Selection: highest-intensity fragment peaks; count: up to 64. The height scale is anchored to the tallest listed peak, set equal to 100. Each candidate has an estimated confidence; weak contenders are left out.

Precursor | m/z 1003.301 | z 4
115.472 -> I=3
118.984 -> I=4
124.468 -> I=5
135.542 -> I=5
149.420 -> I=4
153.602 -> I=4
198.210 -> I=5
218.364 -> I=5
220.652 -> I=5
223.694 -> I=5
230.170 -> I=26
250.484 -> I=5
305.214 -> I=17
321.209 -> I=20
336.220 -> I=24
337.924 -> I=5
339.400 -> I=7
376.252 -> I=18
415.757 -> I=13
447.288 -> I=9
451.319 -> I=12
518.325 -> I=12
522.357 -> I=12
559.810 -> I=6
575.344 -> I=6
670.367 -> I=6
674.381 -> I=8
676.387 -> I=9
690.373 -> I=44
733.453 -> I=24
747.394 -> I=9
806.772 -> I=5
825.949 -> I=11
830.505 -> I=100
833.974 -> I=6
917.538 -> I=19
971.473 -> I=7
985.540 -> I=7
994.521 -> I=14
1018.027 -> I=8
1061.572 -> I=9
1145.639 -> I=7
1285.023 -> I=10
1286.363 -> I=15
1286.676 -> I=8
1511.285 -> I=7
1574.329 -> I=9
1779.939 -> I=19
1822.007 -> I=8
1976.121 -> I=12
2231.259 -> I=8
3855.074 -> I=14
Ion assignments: y1 +K[TMTpro] (451.32), y2 +A (522.36), y4 +PN (733.45), y5 +P (830.51), y5 2+ (415.76), y6 +S (917.54), y8 +DL (1145.64), y13 (1976.12), y16 +PSA (2231.26), b1 +[TMTpro]-A (376.25), b2 +A (447.29), b3 +A (518.33), b4 +G (575.34), b5 +D (690.37), b6 +G (747.39), b12 2+ (825.95), b13 +E (1779.94), b16 2+ +PSA (1018.03), intact tag (305.21)
Proposed sequence: [TMTpro]-AAAGDGPSASEK[TMTpro]EPSAPATEK[TMTpro]DLSPPNAK[TMTpro] 0.99
Modified residues: a TMTpro tag on the N-terminus, a TMTpro tag on K12, a TMTpro tag on K21 and a TMTpro tag on K29; Elemental formula: C149[13C]28H289N37[15N]8O58; Calculated monoisotopic mass: 4009.1750 Da; Intensity explained: 56%; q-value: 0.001; Protein's organism: Mus musculus; Observed mass: 4009.175 Da; Order taken from the database: P7-K12, P14-A16, P17-K21, D22-L23, P26-N27

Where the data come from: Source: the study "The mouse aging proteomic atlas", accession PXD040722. Taxonomy: Mus musculus. Sample conditions: strain: C57BL/6J; genotype: wild type; mixed in run: ages 6, 15, 24 and 30 months. The protein sample was treated with trypsin for digestion. Note that the instrument was Orbitrap Fusion Lumos.